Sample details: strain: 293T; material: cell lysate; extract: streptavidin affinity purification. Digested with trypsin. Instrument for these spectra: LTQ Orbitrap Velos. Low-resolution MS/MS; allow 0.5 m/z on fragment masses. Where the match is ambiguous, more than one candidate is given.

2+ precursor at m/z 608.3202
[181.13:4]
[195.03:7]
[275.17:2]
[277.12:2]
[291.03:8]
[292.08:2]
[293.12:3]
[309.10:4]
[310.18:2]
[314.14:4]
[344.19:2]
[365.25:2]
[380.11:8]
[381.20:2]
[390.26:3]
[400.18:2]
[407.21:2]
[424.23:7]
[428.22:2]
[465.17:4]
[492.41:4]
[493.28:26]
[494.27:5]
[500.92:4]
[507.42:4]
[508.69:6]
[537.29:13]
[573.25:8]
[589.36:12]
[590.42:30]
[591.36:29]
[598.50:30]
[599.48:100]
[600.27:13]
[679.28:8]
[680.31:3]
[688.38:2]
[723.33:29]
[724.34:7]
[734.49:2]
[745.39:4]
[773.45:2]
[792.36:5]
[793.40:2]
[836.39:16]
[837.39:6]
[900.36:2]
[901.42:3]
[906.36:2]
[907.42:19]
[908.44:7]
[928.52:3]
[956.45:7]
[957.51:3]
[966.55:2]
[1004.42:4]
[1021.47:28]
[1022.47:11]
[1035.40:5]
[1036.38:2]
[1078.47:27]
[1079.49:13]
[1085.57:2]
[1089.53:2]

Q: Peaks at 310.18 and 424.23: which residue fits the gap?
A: The gap amounts to 114.05; the matching residue is asparagine (N) at residue mass 114.04.

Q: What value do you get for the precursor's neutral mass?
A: Applying (m/z − 1.00728) × 2 yields 1214.626 Da.

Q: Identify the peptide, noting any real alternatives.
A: HGNALWLNER(+6)
Probability correct: 0.99
Other contenders: none found

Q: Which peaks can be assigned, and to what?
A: 181.13 [y1]; 310.18 [y2]; 424.23 [y3]; 537.29 [y4]; 723.33 [y5]; 836.39 [y6]; 907.42 [y7]; 1021.47 [y8]; 1078.47 [y9]; 195.03 [b2]; 309.10 [b3]; 380.11 [b4]; 493.28 [b5]; 679.28 [b6]; 792.36 [b7]; 906.36 [b8]; 1035.40 [b9]; 293.12 [y2-NH3]; 1004.42 [y8-NH3]; 291.03 [b3-H2O]; 465.17 [a5]; 599.48 [prec-H2O^2]; 381.20 [b4 isotope]; 494.27 [b5 isotope]; 680.31 [b6 isotope]; 724.34 [y5 isotope]; 793.40 [b7 isotope]; 837.39 [y6 isotope]; 908.44 [y7 isotope]; 1022.47 [y8 isotope]; 1036.38 [b9 isotope]; 1079.49 [y9 isotope]

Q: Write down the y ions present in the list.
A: y1, y2, y3, y4, y5, y6, y7, y8 and y9.

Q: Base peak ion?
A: m/z 599.48 is due to prec-H2O^2, that is, the whole peptide after loss of water.

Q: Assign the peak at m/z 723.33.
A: m/z 723.33 is y5: the last 5 residues (WLNER), charge 1+.